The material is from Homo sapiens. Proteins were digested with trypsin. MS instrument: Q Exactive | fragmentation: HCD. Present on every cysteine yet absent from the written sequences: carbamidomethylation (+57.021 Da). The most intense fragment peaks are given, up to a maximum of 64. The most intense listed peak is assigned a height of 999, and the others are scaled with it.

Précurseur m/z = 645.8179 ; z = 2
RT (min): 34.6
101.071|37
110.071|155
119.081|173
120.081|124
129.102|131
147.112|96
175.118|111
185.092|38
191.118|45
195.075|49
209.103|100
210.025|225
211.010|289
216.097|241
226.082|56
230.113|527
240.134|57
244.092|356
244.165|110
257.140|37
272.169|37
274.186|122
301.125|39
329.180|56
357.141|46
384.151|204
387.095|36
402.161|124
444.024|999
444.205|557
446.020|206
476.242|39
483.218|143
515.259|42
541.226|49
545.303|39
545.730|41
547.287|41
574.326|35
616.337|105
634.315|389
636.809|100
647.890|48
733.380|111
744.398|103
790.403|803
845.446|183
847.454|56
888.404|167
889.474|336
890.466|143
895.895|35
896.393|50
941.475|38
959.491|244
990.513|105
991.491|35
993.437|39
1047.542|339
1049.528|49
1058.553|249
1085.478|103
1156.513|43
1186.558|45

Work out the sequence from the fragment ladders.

The precursor appears at m/z 645.8179 with charge 2+; its neutral mass is 1289.621 Da.

Start at 19.018 (water plus a proton) and follow the y series from the C-terminus:
y1 175.118: +156.100 = R
y? 476.242: +301.124 = a gap that fits D + W (order open)
y? 547.287: +71.045 = A
y? 634.315: +87.028 = S
y? 733.380: +99.065 = V
y? 790.403: +57.023 = G
y? 889.474: +99.071 = V
y? 990.513: +101.039 = T
y? 1047.542: +57.029 = G
End of the y ladder to MH+: 243.09 = a gap that fits D + Q, or E + N, or G + W (order open)

Starting from a proton (1.007), the b series reads from the N-terminus:
b2 244.092: +243.085 = a gap that fits D + Q, or E + N, or G + W (order open)
b4 402.161: +158.069 = a gap that fits A + S, or G + T (order open)

These singly charged ions give only part of the sequence: [243.085 Da]GTVGVSA[301.124 Da]R.

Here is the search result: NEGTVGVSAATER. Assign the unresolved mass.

NE accounts for the 243.085 gap (calc. 243.086).
ATE accounts for the 301.124 gap (calc. 301.127).
Whole peptide: calculated 1289.621 Da, measured 1289.621.

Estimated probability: 99%
Ions assigned: 175.12 is y1; 216.10 is a2; 226.08 is b2-H2O; 230.11 is SAA internal; 244.09 is b2; 329.18 is VSAA internal; 384.15 is b4-H2O; 402.16 is b4; 476.24 is y4; 483.22 is b5-H2O; 541.23 is b6-NH3; 547.29 is y5; 634.32 is y6; 636.81 is precursor-H2O^2; 733.38 is y7; 790.40 is y8; 889.47 is y9; 990.51 is y10; 1047.54 is y11